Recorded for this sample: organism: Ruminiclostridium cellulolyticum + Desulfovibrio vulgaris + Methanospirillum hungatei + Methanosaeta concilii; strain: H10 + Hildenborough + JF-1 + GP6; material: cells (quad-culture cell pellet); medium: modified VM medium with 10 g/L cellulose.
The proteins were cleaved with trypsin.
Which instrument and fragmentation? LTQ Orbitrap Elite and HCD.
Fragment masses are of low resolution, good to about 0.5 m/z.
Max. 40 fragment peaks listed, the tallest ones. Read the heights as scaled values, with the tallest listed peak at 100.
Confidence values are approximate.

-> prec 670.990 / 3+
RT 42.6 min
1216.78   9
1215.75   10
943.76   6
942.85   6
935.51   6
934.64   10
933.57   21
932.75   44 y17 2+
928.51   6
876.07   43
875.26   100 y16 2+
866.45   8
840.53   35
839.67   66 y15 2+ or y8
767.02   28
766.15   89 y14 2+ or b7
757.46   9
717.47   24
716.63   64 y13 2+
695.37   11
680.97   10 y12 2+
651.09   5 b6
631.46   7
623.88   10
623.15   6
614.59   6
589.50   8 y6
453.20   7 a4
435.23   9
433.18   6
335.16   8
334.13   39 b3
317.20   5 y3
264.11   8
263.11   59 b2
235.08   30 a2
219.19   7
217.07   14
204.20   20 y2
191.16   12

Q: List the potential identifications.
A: FDAFVADRYSSYTNGIGK [very strong, 99%]